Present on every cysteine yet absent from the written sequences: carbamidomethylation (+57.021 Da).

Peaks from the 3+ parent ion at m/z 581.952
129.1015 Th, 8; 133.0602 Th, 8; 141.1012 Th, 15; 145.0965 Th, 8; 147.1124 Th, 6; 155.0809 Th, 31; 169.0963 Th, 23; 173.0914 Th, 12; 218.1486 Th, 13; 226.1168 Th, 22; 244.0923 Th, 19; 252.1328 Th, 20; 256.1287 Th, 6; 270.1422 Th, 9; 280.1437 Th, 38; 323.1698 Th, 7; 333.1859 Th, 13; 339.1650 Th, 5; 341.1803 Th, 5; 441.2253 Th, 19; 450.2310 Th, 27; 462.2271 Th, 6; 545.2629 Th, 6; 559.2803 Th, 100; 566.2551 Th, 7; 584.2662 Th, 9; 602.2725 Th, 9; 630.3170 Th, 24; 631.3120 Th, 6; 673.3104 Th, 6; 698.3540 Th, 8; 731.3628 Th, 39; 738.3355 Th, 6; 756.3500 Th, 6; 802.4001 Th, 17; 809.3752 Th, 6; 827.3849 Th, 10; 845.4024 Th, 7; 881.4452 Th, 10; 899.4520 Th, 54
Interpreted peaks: 333.1859: y3 +ASR, 462.2271: y4 +E, 559.2803: y5 +P, 280.1437: y5²⁺, 630.3170: y6 +A, 731.3628: y7 +T, 802.4001: y8 +A, 899.4520: y9 +P, 450.2310: y9²⁺, 173.0914: b2 +AT, 341.1803: b4 +AP, 845.4024: b10, 881.4452: y9-H2O, 441.2253: y9-H2O²⁺, 155.0809: b2-H2O, 226.1168: b3-H2O, 323.1698: b4-H2O, 756.3500: b9-H2O, 827.3849: b10-H2O, 145.0965: a2, 141.1012: int. AP-CO, 169.0963: int. AP, 252.1328: int. TAP-H2O, 256.1287: int. PAS, 270.1422: int. TAP
Top hit: ATAPASTSSAPATAPEASR
Conf.: 90%
Monoisotopic mass: 1742.8435 Da
Share of listed intensity explained: 81%
Cleavages seen: 9 of 18
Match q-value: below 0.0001
Observed mass: 1742.834 Da

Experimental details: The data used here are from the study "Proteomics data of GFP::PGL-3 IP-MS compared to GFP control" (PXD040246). Source organism: Caenorhabditis elegans. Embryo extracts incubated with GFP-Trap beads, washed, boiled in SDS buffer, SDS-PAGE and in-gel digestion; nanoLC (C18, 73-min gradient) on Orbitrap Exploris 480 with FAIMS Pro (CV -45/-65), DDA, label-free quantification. Experimental condition: material: embryos; treatment: heat stress (26 °C); extract: GFP-Trap immunoprecipitation. The protease used was trypsin. Acquired on Orbitrap Exploris 480 with HCD.